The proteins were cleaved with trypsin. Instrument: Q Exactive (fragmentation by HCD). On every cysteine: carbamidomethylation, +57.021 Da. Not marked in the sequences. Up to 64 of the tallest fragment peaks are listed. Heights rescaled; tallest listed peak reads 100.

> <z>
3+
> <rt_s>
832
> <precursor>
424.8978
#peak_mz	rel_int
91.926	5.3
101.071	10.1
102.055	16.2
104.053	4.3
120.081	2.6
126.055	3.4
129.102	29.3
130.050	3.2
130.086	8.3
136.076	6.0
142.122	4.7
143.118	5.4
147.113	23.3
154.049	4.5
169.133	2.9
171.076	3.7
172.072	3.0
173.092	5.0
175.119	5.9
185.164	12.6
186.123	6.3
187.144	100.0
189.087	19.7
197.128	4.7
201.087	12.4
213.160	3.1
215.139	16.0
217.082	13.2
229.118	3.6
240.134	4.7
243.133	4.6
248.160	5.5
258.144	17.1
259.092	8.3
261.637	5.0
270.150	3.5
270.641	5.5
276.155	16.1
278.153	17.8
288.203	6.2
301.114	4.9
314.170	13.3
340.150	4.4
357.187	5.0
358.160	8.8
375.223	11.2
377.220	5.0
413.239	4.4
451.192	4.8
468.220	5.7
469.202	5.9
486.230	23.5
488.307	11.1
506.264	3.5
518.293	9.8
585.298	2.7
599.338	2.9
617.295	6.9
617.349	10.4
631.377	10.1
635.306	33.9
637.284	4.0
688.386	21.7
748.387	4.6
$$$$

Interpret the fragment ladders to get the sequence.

Precursor: m/z 424.8978; charge: 3+; neutral mass: 1271.672 Da.

Here is the y series, read from the C-terminus and starting from water plus a proton (19.018):
y1 147.113: +128.095 = K
y2 276.155: +129.042 = E
y3 375.223: +99.068 = V
y4 488.307: +113.084 = L/I
y5 617.349: +129.042 = E
y6 688.386: +71.037 = A
Taking the last y ion from MH+ leaves 584.29 = an unread stretch

b ladder (N-terminus first), start = proton (1.007):
b2 186.123: +185.116 = a gap that fits G + K (order open)
b4 357.187: +171.064 = a gap that fits G + N (order open)
b5 486.230: +129.043 = E
b6 585.298: +99.068 = V

These steps get as far as <185.116><171.064>EVAELVEK, leaving the gaps open. L is written for L/I.

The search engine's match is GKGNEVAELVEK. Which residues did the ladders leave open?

185.116 Da is GK, whose residues add up to 185.116.
171.064 Da is GN, whose residues add up to 171.064.
Its calculated mass is 1271.672 Da, and the precursor gives 1271.672.

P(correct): 0.99
Explained peaks: E immonium 102.055, y1-H2O 129.102, y1-NH3 130.086, y1 147.113, b2 186.123, y2-H2O 258.144, y2 276.155, internal GNE 301.114, internal AEL 314.170, b4 357.187, y3 375.223, internal VAEL 413.239, b5-H2O 468.220, b5-NH3 469.202, b5 486.230, y4 488.307, b6 585.298, y5-H2O 599.338, y5 617.349, y6 688.386
Likely co-fragmented peptide: TIEEVMK (2+), giving b2 215.139, y2 278.153, y3 377.220, y4 506.264, y5 635.306, y6 748.387